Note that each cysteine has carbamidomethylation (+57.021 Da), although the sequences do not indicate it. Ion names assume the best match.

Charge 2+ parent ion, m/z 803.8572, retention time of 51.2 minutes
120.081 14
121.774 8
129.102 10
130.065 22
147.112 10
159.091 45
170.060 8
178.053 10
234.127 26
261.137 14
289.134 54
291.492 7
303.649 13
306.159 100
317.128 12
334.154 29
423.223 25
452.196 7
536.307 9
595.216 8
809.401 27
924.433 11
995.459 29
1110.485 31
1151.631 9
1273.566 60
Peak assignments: immonium F = 120.081, y1-H2O = 129.102, y1 = 147.112, immonium W = 159.091, a2 = 306.159, b2 = 334.154, y3 = 423.223, y4 = 536.307, y7 = 809.401, y8 = 924.433, y9 = 995.459, y10 = 1110.485, y11 = 1273.566
Top hit: WFYDADGSELFEK
Confidence: confident
Molecular formula: C76H99N15O24 | Calculated mass: 1605.6987 Da | Precursor mass error: +0.7 ppm | Matched intensity: 67% | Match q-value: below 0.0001 | Source protein: Histidine N-alpha-methyltransferase (egtD, A0A9R0UA68) | Species: Amycolatopsis mediterranei | Precursor neutral mass: 1605.700 Da | Order not shown by the fragments: W1-F2, G7-E9, F11-E12

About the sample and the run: Origin (species): Amycolatopsis mediterranei S699. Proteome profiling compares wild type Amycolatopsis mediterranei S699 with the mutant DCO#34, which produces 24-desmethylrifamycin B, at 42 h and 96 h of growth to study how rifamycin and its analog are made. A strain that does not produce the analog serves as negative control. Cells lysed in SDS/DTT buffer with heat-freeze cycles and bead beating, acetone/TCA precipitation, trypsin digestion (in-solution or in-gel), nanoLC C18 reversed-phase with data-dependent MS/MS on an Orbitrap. The sample: material: cells. Peptides were generated by digestion with trypsin. The instrument in this experiment was Q Exactive.